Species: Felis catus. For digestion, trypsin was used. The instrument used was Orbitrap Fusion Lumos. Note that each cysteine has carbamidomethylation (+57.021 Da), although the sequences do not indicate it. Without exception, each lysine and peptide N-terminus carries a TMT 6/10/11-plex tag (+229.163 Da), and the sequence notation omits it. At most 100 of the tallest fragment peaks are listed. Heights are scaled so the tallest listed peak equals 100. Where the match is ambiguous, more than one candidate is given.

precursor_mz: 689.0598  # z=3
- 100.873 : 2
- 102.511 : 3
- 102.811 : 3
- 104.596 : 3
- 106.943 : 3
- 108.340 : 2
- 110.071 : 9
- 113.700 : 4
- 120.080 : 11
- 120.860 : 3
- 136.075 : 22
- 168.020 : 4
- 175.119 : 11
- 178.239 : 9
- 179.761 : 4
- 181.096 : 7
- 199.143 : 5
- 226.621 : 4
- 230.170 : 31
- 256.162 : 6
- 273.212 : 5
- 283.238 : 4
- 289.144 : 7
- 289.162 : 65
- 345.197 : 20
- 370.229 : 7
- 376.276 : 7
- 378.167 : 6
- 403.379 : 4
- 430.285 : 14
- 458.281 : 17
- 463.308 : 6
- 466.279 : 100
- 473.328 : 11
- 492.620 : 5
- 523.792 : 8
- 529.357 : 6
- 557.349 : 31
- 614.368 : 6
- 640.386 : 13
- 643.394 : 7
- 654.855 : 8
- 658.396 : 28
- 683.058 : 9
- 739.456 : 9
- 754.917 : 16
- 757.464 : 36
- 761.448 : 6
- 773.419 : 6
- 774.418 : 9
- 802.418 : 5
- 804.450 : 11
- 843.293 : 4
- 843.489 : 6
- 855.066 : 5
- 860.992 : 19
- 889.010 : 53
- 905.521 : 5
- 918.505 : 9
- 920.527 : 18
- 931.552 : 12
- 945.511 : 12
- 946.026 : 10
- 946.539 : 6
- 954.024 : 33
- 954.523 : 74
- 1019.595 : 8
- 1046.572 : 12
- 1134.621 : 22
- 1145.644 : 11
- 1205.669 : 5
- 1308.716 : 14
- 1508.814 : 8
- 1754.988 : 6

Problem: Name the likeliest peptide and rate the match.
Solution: DLVTVYVDAVKDGGR - very strong

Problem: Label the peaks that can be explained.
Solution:
ion	m/z
Imm-Y	136.075
y1+	175.119
whole tag	230.170
y3+	289.162
b1+	345.197
internal-YVD	378.167
a2+	430.285
b2+	458.281
y7++	466.279
y8++	523.792
a3+	529.357
b3+	557.349
b4-H2O+	640.386
internal-DAVK	643.394
y10++	654.855
b4+	658.396
precursor-H2O+++	683.058
b5-H2O+	739.456
y12++	754.917
b5+	757.464
y5+	761.448
y13++	804.450
y6-NH3+	843.489
y14++	860.992
b12++	889.010
b6+	920.527
y7+	931.552
b14++	946.026
b7+	1019.595
y8+	1046.572
b8+	1134.621
y9+	1145.644
b9+	1205.669
y10+	1308.716
y12+	1508.814

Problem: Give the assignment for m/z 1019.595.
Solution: The peak at m/z 1019.595 is assigned to b7+, which represents the first 7 residues (DLVTVYV), charge 1+.

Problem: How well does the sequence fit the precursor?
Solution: The theoretical m/z is 689.0613, which gives an error of -2.2 ppm.

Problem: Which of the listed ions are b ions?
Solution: b1, b2, b3, b4, b5, b6, b7, b8, b9, b12 and b14.

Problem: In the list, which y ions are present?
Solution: y1, y3, y5, y7, y8, y9, y10, y12, y13 and y14.